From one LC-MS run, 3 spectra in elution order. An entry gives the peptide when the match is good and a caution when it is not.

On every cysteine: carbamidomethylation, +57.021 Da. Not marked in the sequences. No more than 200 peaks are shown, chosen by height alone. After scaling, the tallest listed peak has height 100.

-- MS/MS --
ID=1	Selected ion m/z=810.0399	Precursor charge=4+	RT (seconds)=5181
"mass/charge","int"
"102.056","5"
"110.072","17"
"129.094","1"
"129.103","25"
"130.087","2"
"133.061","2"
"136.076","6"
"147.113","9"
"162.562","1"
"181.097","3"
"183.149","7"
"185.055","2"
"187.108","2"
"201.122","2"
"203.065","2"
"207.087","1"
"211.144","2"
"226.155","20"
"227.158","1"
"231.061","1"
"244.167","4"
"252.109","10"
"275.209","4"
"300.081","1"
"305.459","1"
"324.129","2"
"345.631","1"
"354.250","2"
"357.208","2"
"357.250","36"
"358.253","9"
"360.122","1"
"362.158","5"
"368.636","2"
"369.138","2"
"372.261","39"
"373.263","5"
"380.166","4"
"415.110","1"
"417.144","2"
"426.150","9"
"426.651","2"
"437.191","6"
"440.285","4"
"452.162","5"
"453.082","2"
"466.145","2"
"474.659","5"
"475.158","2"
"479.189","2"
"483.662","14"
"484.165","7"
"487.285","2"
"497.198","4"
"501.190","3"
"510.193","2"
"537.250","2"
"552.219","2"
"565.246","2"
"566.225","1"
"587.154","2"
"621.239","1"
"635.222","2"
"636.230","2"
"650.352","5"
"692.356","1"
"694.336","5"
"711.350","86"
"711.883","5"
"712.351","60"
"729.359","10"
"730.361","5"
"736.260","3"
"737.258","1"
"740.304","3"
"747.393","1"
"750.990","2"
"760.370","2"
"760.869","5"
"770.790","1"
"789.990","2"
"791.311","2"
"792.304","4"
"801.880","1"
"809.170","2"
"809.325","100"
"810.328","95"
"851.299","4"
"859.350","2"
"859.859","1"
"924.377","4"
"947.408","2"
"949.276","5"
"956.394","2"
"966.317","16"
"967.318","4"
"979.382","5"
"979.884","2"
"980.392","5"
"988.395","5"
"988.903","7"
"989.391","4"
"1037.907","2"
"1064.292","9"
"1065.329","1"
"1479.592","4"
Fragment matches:
| m/z | ion |
|---|---|
| 147.113 | y1 |
| 275.209 | y2 |
| 372.261 | y3 |
| 487.285 | y4 |
| 650.352 | y5 |
| 252.109 | b2 |
| 380.166 | b3 |
| 437.191 | b4 |
| 552.219 | b5 |
| 949.276 | b8 |
| 1064.292 | b9 |
| 635.222 | b16 3+ |
| 129.103 | y1-H2O |
| 130.087 | y1-NH3 |
| 354.250 | y3-H2O |
| 1479.592 | y13-H3PO4 |
| 740.304 | y13-H3PO4 2+ |
| 859.350 | y15-H3PO4 2+ |
| 988.395 | y17-H3PO4 2+ |
| 362.158 | b3-H2O |
| 621.239 | b6-H3PO4 |
| 736.260 | b7-H3PO4 |
| 368.636 | b7-H3PO4 2+ |
| 851.299 | b8-H3PO4 |
| 426.150 | b8-H3PO4 2+ |
| 966.317 | b9-H3PO4 |
| 483.662 | b9-H3PO4 2+ |
| 360.122 | internal PM[Oxidation]D |
| 417.144 | internal PM[Oxidation]DG |
| 497.198 | internal EETH |
| 102.056 | immonium E |
| 110.072 | immonium H |
| 136.076 | immonium Y |
| 369.138 | b7-H3PO4 2+ iso1 |
| 373.263 | y3 iso1 |
| 426.651 | b8-H3PO4 2+ iso1 |
| 484.165 | b9-H3PO4 2+ iso1 |
| 737.258 | b7-H3PO4 iso1 |
| 859.859 | y15-H3PO4 2+ iso1 |
| 967.318 | b9-H3PO4 iso1 |
| 988.903 | y17-H3PO4 2+ iso1 |
Putative peptide: HNQGDS[Phospho]DDDVEETHPM[Oxidation]DGNDS[Phospho]DYDPKK picked at isotope +1 [0.98]
PTMs: phosphorylation on S6, oxidation on M16 and phosphorylation on S21
Monoisotopic mass: 3235.1235 Da
Protein: REST corepressor 3 (RCOR3, Q9P2K3)

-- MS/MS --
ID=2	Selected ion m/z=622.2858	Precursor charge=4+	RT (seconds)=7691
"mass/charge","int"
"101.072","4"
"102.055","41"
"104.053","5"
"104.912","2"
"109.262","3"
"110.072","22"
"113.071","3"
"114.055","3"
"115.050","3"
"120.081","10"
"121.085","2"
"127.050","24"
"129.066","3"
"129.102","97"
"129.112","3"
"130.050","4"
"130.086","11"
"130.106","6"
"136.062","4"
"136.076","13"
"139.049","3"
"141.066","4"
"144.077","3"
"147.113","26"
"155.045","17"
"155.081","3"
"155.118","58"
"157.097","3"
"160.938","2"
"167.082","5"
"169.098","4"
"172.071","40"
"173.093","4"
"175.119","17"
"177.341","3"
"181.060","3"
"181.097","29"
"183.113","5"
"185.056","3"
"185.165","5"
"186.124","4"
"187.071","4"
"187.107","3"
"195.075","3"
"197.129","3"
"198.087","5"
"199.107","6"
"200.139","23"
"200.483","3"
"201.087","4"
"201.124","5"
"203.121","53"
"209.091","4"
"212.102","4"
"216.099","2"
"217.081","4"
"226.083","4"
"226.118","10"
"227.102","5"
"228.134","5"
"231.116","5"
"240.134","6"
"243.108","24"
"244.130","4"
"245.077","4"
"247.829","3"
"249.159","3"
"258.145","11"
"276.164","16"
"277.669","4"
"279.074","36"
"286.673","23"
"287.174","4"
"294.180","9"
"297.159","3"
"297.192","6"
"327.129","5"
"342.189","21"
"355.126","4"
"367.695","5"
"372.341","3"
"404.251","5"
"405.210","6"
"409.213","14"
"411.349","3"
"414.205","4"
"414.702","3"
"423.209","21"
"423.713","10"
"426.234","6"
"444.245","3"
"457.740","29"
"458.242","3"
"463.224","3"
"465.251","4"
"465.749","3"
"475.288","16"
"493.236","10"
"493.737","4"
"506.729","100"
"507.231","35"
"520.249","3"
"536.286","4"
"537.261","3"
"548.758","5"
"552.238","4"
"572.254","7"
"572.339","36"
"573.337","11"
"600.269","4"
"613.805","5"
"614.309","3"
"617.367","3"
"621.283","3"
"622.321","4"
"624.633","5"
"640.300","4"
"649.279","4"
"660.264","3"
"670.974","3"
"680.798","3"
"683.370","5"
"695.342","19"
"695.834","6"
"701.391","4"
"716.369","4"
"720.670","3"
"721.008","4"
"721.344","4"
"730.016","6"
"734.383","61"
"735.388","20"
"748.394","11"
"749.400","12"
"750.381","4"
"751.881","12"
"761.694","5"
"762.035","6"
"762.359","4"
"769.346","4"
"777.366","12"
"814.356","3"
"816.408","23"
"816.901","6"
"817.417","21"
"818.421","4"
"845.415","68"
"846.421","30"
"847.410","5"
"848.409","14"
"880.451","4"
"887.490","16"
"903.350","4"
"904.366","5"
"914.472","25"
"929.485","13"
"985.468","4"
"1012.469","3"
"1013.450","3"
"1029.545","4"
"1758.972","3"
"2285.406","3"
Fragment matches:
| m/z | ion |
|---|---|
| 175.119 | y1 |
| 276.164 | y2 |
| 405.210 | y3 |
| 649.279 | y5 |
| 777.366 | y6 |
| 848.409 | y7 |
| 985.468 | y8 |
| 493.236 | y8 2+ |
| 613.805 | y10 2+ |
| 695.342 | y11 2+ |
| 751.881 | y12 2+ |
| 816.408 | y13 2+ |
| 880.451 | y14 2+ |
| 228.134 | b2 |
| 548.758 | y9-NH3 2+ |
| 297.159 | b3-H3PO4 |
| 200.139 | a2 |
| 101.072 | immonium Q |
| 102.055 | immonium E |
| 110.072 | immonium H |
| 129.112 | immonium R |
| 136.076 | immonium Y |
| 493.737 | y8 2+ iso1 |
| 614.309 | y10 2+ iso1 |
Putative peptide: NLS[Phospho]DSEKELYIQHAKEDETR picked at isotope +1 [0.50] or NLSDS[Phospho]EKELYIQHAKEDETR picked at isotope +1 [0.40]
Too few site-determining ions to place the modification firmly.
Protein: Transcription factor A, mitochondrial (TFAM, Q00059)

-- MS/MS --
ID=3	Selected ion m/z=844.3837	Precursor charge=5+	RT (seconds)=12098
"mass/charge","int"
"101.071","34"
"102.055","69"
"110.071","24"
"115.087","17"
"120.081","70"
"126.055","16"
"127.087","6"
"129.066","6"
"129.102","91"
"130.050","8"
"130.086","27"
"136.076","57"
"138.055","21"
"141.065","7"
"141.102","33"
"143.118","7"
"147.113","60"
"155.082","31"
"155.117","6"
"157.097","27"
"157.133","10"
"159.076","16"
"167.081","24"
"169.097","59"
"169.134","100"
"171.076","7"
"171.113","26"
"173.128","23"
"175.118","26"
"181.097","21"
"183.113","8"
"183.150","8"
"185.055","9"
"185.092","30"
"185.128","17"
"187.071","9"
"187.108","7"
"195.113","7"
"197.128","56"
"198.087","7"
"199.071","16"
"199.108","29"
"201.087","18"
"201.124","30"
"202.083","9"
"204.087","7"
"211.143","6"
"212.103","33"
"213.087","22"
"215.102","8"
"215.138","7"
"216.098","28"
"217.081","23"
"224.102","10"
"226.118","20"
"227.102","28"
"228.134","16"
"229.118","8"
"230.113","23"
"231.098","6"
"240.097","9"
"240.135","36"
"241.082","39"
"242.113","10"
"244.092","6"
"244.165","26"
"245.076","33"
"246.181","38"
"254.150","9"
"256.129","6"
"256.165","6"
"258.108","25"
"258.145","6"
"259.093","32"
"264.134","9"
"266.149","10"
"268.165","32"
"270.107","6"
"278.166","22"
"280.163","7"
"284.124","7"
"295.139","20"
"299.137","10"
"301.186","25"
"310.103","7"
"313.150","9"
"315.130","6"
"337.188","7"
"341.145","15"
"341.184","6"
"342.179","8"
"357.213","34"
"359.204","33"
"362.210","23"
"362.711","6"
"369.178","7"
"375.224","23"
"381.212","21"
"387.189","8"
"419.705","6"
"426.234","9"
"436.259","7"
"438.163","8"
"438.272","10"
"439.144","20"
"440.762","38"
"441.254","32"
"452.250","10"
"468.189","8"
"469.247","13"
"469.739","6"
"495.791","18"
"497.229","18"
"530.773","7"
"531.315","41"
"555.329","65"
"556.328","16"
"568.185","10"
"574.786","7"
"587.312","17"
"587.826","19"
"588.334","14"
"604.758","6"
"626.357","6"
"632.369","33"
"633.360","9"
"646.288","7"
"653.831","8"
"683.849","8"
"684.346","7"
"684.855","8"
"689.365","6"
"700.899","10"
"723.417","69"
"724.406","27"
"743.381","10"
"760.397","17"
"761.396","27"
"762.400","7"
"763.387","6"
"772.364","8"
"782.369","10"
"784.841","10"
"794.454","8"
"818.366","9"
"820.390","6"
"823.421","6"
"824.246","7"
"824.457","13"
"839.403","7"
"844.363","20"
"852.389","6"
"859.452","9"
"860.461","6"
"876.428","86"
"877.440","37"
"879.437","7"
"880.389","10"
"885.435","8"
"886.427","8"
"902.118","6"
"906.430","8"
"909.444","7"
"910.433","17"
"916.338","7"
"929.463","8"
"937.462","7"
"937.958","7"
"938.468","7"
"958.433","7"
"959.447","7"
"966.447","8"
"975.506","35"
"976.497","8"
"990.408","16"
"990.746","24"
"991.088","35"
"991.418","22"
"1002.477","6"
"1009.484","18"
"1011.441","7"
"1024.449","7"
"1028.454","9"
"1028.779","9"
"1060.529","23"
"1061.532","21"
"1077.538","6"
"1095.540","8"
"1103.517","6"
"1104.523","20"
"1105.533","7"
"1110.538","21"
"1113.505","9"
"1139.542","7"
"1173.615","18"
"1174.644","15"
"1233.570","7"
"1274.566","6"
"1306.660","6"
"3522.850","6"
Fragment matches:
| m/z | ion |
|---|---|
| 147.113 | y1 |
| 246.181 | y2 |
| 375.224 | y3 |
| 531.315 | y5 |
| 632.369 | y6 |
| 761.396 | y7 |
| 381.212 | y7 2+ |
| 876.428 | y8 |
| 975.506 | y9 |
| 1104.523 | y10 |
| 1233.570 | y11 |
| 689.365 | b6 |
| 760.397 | b7 |
| 859.452 | b8 |
| 1060.529 | b10 |
| 530.773 | b10 2+ |
| 1173.615 | b11 |
| 587.312 | b11 2+ |
| 823.421 | b15 2+ |
| 129.102 | y1-H2O |
| 130.086 | y1-NH3 |
| 357.213 | y3-H2O |
| 743.381 | b7-NH3 |
| 929.463 | b9-NH3 |
| 1077.538 | b20-H3PO4 2+ |
| 240.097 | internal GEA-H2O |
| 240.135 | internal AVS-H2O |
| 258.108 | internal GEA |
| 258.145 | internal AVS |
| 315.130 | internal QGE |
| 387.189 | internal EAVS |
| 426.234 | internal PTVQ |
| 101.071 | immonium Q |
| 102.055 | immonium E |
| 120.081 | immonium F |
| 762.400 | y7 iso1 |
| 860.461 | b8 iso1 |
| 1061.532 | b10 iso1 |
| 1105.533 | y10 iso1 |
Putative peptide: FKVQGEAVSNIQENTQT[Phospho]PTVQEESEEEEVDETGVEVK picked at isotope +2 [0.30] or FKVQGEAVSNIQEN[Deamidated]T[Phospho]QTPTVQEESEEEEVDETGVEVK picked at isotope +1 [0.20] or FKVQGEAVSNIQENTQTPTVQEES[Phospho]EEEEVDETGVEVK picked at isotope +2 [0.10] or FKVQGEAVSNIQENT[Phospho]QTPTVQEESEEEEVDETGVEVK picked at isotope +2 [0.10]

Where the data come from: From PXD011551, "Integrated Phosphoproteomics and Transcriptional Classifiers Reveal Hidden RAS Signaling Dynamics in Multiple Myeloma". Sample origin: Homo sapiens. Phosphoproteomics of human multiple myeloma cell lines to study RAS-related signaling. Here two lines, MM.1S and AMO-1, are profiled in three biological replicates each, label-free. Sample details: health: multiple myeloma; strain: AMO-1; extract: phosphopeptide enrichment (Fe3+-IMAC). The digestion used trypsin. Setup: Q Exactive Plus, HCD.